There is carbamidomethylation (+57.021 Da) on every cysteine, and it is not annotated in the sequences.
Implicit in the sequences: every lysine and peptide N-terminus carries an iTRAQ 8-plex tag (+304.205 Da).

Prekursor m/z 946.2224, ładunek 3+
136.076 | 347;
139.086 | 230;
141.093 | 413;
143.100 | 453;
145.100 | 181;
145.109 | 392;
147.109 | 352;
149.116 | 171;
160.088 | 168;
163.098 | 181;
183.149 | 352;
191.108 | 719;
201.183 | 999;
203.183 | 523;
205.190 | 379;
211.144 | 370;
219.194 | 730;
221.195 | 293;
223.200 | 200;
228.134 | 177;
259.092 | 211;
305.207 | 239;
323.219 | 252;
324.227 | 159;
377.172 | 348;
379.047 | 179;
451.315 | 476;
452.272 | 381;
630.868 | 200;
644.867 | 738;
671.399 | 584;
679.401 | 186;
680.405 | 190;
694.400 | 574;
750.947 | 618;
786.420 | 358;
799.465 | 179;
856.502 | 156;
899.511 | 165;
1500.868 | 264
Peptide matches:
1. FLNPIRDGAVLPILNLN[Deamidated]GYK (90%)
Elemental formula: C118[13C]14H214N32[15N]2O34
Error: -0.6 ppm
Backbone bonds with an ion: 10 of 19
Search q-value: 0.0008
Taxon: Microcystis aeruginosa
Measured neutral mass: 2835.645 Da
Residues the ladder does not order: L2-N3, P4-A9, I13-N15, G18-Y19
Peak assignments:
  136.08 imm Y
  228.13 internal GAV
  324.23 internal LPI
  451.32 y1
  452.27 b1
  644.87 b9++
  671.40 y3
  679.40 b3
  694.40 b10++
  750.95 b11++
  786.42 y4
  799.47 b12++
  899.51 y5
  1500.87 b11

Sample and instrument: Species: Microcystis aeruginosa. Cells ground in liquid nitrogen, TCA/acetone precipitation, SDT lysis, FASP trypsin digestion, 8-plex iTRAQ labelling, pooled, SCX fractionation into 15 fractions, C18 nanoLC-MS/MS (60 min) on Q Exactive, positive mode, top-10 HCD. Recorded for this sample: strain: FACHB-905; material: cells; medium: BG-11 with varied phosphorus; time: 7 days; mixed conditions: phosphorus 5.4 mg/L (2 replicates), 0.054 mg/L (3 replicates), 0 mg/L (3 replicates); fraction: SCX fraction 10. Proteolytic enzyme: trypsin. Spectra were recorded on Q Exactive HF using HCD fragmentation.